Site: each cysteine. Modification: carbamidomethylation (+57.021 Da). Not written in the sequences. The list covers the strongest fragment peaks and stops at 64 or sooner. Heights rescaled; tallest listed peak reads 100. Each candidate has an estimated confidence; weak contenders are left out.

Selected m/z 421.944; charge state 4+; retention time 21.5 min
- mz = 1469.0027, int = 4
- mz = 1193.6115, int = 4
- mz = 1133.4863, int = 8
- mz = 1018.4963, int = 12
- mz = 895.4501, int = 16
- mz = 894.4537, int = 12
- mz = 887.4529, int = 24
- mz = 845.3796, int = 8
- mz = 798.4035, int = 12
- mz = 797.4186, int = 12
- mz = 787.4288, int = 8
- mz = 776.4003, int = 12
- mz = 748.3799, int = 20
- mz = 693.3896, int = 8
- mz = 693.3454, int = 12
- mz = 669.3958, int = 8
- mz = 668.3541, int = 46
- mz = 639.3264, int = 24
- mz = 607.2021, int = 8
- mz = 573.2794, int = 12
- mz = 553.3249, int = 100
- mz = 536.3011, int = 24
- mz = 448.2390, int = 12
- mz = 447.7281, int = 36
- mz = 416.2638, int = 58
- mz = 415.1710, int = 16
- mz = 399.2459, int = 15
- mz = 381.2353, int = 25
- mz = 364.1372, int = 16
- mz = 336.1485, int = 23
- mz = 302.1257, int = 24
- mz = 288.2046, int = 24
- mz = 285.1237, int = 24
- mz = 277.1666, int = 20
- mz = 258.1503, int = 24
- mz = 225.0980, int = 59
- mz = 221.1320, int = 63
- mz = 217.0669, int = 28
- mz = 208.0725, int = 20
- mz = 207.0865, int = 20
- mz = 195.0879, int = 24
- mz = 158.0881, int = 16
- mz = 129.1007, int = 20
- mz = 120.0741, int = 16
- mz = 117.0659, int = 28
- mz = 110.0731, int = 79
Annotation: 288.2046 (y2 +LR); 416.2638 (y3 +Q); 553.3249 (y4 +H); 277.1666 (y4²⁺); 668.3541 (y5 +D); 894.4537 (y7 +PE); 447.7281 (y7²⁺); 399.2459 (y3-NH3); 536.3011 (y4-NH3); 195.0879 (HG internal); 207.0865 (SH-H2O internal); 225.0980 (SH internal); 110.0731 (imm H)
Candidate: M(+15.99)NFSHGTPEDHQLR, strong
Modified residues: oxidation on M1
Elemental formula: C70H105N23O24S
Cleavages seen: 5 of 13
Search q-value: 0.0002
Neutral mass: 1683.747 Da

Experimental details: Digestion was done with trypsin.